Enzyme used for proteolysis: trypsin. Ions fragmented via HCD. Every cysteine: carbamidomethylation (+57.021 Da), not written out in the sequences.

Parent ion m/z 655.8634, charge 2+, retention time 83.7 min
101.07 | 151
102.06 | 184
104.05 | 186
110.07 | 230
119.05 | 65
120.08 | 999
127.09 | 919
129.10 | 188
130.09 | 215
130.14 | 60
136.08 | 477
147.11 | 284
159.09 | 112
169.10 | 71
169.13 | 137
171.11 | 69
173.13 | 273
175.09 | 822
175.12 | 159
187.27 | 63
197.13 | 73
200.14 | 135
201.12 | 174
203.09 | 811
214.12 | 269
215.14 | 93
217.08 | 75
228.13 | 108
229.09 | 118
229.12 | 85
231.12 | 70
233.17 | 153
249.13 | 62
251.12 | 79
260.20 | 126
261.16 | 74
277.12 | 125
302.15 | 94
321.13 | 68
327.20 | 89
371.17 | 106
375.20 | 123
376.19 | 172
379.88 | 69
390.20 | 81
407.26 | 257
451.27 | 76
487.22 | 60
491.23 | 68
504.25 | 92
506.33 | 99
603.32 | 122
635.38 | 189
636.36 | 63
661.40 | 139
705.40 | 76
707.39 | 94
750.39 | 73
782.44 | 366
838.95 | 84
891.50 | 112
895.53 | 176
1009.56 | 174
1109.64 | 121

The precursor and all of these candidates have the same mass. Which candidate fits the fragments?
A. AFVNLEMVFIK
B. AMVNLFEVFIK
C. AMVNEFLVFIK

Chosen: B (AMVNLFEVFIK). Matching the b and y ions to the spectrum gives 4 for A, 10 for B and 8 for C.

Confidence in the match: near certain
Assignments: 147.11 y(1)+ | 260.20 y(2)+ | 407.26 y(3)+ | 506.33 y(4)+ | 635.38 y(5)+ | 782.44 y(6)+ | 895.53 y(7)+ | 1009.56 y(8)+ | 203.09 b(2)+ | 302.15 b(3)+ | 129.10 y(1)-H2O+ | 130.09 y(1)-NH3+ | 175.09 a(2)+ | 200.14 int(NL-CO) | 201.12 int(EV-CO) | 214.12 int(VN) | 228.13 int(NL) | 229.12 int(EV) | 231.12 int(MV) | 233.17 int(LF-CO) | 261.16 int(LF) | 277.12 int(FE) | 327.20 int(VNL) | 375.20 int(NLF) | 376.19 int(FEV) | 390.20 int(LFE) | 504.25 int(NLFE) | 102.06 immonium E | 104.05 immonium M | 120.08 immonium F